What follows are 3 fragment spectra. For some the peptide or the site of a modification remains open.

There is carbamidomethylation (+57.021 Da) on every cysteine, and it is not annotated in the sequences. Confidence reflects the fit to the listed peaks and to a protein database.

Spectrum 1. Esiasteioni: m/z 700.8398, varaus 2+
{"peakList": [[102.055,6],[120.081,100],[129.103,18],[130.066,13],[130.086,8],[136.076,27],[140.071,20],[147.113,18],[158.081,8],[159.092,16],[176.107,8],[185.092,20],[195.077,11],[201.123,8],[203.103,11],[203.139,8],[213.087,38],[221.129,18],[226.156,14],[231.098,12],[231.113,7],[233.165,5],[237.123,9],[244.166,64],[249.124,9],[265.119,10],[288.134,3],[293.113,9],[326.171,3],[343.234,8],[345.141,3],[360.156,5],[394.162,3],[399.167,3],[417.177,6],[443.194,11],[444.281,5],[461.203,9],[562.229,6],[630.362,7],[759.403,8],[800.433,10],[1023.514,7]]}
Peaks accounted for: 102.055: a1; 120.081: Imm-F; 129.103: y1-H2O; 130.086: y1-NH3; 136.076: Imm-Y; 147.113: y1; 159.092: Imm-W; 201.123: internal TV; 203.103: a2; 213.087: b2-H2O; 221.129: internal TF-CO; 226.156: y2-H2O; 231.098: b2; 231.113: internal TF-H2O; 237.123: internal TY-CO; 244.166: y2; 249.124: internal TF; 265.119: internal TY; 288.134: internal WT; 293.113: internal YE; 343.234: y3; 360.156: b3-H2O; 394.162: internal TYE; 399.167: internal EWT-H2O; 417.177: internal EWT; 444.281: y4; 461.203: b4-H2O; 630.362: y5; 759.403: y6; 1023.514: y8
Candidates:
#1 ETFTYEWTVPK [99%]
Mass error: -0.7 ppm
Cleavages seen: 8 of 10
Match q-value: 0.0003

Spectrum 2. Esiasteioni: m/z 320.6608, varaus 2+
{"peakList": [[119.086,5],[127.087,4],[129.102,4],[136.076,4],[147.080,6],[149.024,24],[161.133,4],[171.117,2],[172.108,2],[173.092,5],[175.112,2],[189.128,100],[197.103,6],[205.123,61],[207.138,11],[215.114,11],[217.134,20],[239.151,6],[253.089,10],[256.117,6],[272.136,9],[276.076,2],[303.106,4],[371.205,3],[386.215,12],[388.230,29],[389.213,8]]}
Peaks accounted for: nothing assigned
Candidates: unknown

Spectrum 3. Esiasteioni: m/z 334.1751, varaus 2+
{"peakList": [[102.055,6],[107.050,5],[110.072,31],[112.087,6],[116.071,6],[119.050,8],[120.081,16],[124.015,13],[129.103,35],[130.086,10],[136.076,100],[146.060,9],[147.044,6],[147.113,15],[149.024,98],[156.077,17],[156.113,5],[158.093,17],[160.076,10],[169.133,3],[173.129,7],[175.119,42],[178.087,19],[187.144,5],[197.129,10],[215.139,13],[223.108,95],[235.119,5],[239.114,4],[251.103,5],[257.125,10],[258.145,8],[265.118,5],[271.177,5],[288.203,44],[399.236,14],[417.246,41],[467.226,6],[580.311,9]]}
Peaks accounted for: nothing assigned
Candidates: no reliable match

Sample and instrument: This sample is of Equus caballus origin. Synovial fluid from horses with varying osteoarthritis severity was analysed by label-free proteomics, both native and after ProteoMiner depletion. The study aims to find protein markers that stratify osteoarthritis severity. Cleaved with trypsin. Spectra were acquired on Q Exactive.